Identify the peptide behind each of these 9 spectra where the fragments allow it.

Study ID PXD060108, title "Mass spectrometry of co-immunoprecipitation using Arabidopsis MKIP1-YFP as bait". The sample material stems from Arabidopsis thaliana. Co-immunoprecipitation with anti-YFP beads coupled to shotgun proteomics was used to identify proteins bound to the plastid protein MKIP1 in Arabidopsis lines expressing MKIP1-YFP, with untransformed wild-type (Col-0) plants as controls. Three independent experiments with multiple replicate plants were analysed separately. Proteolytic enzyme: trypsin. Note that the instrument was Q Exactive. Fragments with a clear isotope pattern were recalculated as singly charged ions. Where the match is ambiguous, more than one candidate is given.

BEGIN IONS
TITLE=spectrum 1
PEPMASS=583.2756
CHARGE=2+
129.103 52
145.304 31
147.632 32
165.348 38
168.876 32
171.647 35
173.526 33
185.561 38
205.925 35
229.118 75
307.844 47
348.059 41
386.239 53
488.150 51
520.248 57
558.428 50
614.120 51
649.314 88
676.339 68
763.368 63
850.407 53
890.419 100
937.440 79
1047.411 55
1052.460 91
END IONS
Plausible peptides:
1. LDSSSGVNGSSR: 0.99
Calculated mass: 1164.5371 Da
Mass error: -0.4 ppm
Bond coverage: 6 of 11
Annotation:
b2	229.118
y5	520.248
y7	676.339
y8	763.368
y9	850.407
y10	937.440
y11	1052.460

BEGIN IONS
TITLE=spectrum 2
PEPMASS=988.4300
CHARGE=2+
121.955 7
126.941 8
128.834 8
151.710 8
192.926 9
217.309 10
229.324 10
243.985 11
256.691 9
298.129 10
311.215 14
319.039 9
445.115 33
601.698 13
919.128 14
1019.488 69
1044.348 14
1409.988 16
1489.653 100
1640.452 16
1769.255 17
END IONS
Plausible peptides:
1. DLEEPEDEPETSEEISK: 0.60
Annotation:
y9	1019.488
y13	1489.653

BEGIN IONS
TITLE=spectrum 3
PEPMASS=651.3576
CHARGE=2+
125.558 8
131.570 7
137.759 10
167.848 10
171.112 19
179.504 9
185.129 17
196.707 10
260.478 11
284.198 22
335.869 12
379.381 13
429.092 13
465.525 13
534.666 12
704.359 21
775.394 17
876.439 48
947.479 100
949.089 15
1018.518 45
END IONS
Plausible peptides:
1. VAIAATATNDAVGK: 0.90
Calculated mass: 1300.6987 Da
Mass error: +1.5 ppm
Bond coverage: 6 of 13
Annotation:
b2	171.112
int(AI)	185.129
b3	284.198
y7	704.359
y8	775.394
y9	876.439
y10	947.479
y11	1018.518

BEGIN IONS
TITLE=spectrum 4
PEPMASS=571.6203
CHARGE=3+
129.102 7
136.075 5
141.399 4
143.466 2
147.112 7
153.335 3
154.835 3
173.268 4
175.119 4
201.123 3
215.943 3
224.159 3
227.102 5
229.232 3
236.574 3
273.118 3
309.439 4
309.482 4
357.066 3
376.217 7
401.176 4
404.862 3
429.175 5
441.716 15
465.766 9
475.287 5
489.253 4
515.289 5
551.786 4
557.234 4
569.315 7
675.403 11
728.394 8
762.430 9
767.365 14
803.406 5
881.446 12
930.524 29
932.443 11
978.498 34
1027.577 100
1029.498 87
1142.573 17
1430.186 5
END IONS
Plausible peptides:
1. GGDAEQQPPASSLVGATK: 0.90
Calculated mass: 1711.8377 Da
Mass error: +0.8 ppm
Bond coverage: 7 of 17
Annotation:
y1-H2O	129.102
y1	147.112
y4	376.217
y10++	465.766
y5	475.287
y12-H2O++	569.315
y7	675.403
y8	762.430
y10	930.524
y11	1027.577

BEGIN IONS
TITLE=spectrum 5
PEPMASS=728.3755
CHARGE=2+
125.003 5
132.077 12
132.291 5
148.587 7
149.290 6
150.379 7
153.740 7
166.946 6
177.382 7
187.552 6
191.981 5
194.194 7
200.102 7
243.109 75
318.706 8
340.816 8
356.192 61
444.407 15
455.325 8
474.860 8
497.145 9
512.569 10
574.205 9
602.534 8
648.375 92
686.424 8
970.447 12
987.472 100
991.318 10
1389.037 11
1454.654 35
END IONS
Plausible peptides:
1. NQILPQEDTNGVK: 0.90
Calculated mass: 1454.7365 Da
Mass error: -0.1 ppm
Bond coverage: 3 of 12
Annotation:
b2	243.109
b3	356.192
y9-NH3	970.447
y9	987.472

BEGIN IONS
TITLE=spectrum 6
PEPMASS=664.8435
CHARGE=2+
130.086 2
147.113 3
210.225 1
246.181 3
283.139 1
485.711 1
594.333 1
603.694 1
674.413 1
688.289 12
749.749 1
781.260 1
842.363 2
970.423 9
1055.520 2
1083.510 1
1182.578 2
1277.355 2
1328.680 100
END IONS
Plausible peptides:
1. SREEGEPGQIVK: 0.90
Calculated mass: 1327.6732 Da
Mass error: -0.6 ppm
Bond coverage: 5 of 11
Annotation:
y1-NH3	130.086
y1	147.113
y2	246.181
int(PGQ)	283.139
b9++	485.711
b6	688.289
b8	842.363
b9	970.423
b10	1083.510
b11	1182.578
precursor	1328.680

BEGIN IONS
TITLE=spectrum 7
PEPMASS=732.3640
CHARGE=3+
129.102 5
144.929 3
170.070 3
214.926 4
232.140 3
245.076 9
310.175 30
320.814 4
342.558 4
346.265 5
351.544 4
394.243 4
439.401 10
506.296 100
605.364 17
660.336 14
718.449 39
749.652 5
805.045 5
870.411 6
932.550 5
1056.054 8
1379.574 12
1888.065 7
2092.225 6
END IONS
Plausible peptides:
1. KTEMGLTEEDEDVLVPVYK: 0.90
Calculated mass: 2194.0715 Da
Mass error: -0.6 ppm
Bond coverage: 6 of 18
Annotation:
y1-H2O	129.102
int(ED)	245.076
y2	310.175
y4	506.296
y5	605.364
b6	660.336
y6	718.449
y8	932.550

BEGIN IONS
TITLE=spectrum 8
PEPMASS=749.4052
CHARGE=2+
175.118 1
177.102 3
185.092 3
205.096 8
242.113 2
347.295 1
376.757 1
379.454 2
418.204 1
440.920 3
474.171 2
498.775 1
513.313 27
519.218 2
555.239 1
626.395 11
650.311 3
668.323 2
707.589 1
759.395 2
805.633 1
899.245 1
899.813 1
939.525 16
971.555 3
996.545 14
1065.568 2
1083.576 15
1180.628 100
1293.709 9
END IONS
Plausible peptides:
1. GFLPSGPSEIPIQR: 0.99
Calculated mass: 1496.7987 Da
Mass error: -1.9 ppm
Bond coverage: 8 of 13
Annotation:
y1	175.118
a2	177.102
int(PS)	185.092
b2	205.096
int(PSG)	242.113
y9++	498.775
y4	513.313
int(PSGPSE)	555.239
y5	626.395
y8	939.525
y9	996.545
y10-H2O	1065.568
y10	1083.576
y11	1180.628
y12	1293.709

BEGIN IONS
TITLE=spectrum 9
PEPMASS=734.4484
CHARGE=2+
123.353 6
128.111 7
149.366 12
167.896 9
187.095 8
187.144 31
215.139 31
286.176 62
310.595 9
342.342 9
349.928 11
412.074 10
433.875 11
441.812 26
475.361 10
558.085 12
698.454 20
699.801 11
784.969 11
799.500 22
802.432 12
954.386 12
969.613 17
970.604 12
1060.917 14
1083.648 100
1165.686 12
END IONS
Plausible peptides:
1. TLAVNGLTPLLISR: 0.90
Calculated mass: 1466.8821 Da
Mass error: +0.1 ppm
Bond coverage: 6 of 13
Annotation:
a2	187.144
b2	215.139
b3	286.176
y6	698.454
y7	799.500
y9	969.613
y10	1083.648
y11-NH3	1165.686